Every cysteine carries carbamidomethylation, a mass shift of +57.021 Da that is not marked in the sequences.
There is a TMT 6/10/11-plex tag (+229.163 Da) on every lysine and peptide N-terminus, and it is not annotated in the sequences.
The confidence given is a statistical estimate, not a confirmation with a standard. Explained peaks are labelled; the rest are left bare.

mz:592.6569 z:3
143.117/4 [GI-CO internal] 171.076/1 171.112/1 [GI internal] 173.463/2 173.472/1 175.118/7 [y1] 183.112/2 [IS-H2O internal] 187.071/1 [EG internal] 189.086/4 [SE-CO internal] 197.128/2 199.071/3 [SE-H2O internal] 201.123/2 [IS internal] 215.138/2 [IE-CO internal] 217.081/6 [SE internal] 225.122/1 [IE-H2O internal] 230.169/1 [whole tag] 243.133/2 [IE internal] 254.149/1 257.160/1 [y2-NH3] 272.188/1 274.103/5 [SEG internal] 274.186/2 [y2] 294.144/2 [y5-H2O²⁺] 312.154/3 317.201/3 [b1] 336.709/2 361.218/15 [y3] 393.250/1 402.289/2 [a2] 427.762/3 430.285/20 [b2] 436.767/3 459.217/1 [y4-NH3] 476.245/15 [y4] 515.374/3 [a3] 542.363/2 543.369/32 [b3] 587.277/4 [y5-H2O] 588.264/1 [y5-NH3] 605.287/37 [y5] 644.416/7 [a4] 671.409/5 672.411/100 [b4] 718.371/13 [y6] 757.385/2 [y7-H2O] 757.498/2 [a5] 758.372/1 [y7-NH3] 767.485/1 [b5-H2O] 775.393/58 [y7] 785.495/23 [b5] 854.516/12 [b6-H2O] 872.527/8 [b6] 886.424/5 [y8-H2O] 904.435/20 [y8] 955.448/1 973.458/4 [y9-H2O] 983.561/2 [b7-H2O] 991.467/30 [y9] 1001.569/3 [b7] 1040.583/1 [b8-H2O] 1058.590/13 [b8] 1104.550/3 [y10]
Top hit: SLIEISEGIEDSVR
Reliability: almost certain, 99%
Monoisotopic mass: 1774.9515 Da; Precursor mass error: -1.5 ppm; Explained intensity: 94%; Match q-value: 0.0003; Source protein: Methionine aminopeptidase 2 (CTHT_0063100, G0SEA9); Observed mass: 1774.949 Da; Order not shown by the fragments: none

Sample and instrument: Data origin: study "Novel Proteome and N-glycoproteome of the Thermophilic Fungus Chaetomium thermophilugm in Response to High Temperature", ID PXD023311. Biological source: Thermochaetoides thermophila. The sample: strain: CGMCC 3.17990; material: mycelium; medium: CCM medium; time: 3 days growth; temperature: 30, 50 and 55 °C mixed in one TMT set; fraction: 7. Digestion: trypsin. MS2 spectra: HCD, acquired on Q Exactive Plus.